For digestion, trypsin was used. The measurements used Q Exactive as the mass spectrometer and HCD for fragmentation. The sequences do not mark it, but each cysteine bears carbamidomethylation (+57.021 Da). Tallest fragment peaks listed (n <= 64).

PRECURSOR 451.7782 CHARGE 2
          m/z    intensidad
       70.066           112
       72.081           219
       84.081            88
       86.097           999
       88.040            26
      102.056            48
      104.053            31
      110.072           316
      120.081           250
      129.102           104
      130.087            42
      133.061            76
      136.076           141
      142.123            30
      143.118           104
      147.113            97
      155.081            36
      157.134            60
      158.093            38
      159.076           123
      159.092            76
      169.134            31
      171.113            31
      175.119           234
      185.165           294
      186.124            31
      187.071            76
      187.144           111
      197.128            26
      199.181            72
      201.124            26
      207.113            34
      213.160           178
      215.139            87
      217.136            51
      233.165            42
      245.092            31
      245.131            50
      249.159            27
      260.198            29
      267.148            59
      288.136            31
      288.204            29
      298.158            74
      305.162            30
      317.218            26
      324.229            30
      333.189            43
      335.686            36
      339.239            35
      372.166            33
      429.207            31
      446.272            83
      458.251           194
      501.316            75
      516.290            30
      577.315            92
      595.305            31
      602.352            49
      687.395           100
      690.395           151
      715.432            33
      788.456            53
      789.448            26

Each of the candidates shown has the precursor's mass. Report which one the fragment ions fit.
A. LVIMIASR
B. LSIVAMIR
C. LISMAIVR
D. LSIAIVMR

The answer is A, LVIMIASR.

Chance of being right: 98%
Marked peaks: immonium L/I 86.097 | a2 185.165 | y1 175.119 | immonium V 72.081 | b2 213.160 | y6 690.395 | AS internal 159.076 | y5 577.315 | y4 446.272 | IM-CO internal 217.136 | IM internal 245.131 | y3 333.189 | y1-NH3 158.093 | immonium M 104.053